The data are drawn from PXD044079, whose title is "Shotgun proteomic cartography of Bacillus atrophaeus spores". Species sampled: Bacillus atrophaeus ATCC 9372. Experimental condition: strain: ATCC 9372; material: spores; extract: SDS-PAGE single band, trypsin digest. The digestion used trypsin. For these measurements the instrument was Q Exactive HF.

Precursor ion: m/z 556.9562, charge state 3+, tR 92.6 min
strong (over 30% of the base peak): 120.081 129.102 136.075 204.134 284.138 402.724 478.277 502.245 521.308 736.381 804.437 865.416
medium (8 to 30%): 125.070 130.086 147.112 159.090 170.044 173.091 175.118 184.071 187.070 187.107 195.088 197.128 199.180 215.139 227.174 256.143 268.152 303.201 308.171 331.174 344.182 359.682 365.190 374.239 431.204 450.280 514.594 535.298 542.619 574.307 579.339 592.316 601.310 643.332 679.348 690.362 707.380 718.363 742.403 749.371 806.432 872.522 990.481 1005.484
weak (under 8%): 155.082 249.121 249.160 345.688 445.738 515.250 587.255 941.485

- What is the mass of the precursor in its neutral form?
  Result 1667.847 Da; calc: (m/z − 1.00728) × 3.

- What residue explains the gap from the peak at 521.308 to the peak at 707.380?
  Observed difference: 186.072. Matching residue: tryptophan (W). Residue mass: 186.079.

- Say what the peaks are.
  120.081 = imm(F); 129.102 = y1-18; 130.086 = y1-17; 147.112 = y1; 159.090 = imm(W); 187.070 = internal GE; 187.107 = y2-17; 195.088 = b2; 204.134 = y2; 256.143 = internal PW-28; 268.152 = b6(2+); 284.138 = internal PW; 303.201 = y3; 308.171 = b3; 331.174 = b8-18(2+); 345.688 = y6-17(2+); 359.682 = b9-18(2+); 365.190 = b4; 374.239 = y4; 402.724 = y7(2+); 431.204 = internal PWF; 450.280 = a5; 478.277 = b5; 502.245 = internal PWFA; 521.308 = y5; 535.298 = b6; 574.307 = b7-18; 592.316 = b7; 601.310 = internal PWFAV; 679.348 = b8; 690.362 = y6-17; 707.380 = y6; 718.363 = b9-18; 736.381 = b9; 804.437 = y7; 865.416 = b10

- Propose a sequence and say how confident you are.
  1) HGLGIGGSGEPWFAVGK (almost certain)

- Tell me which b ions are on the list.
  b2, b3, b4, b5, b6, b7, b8, b9 and b10.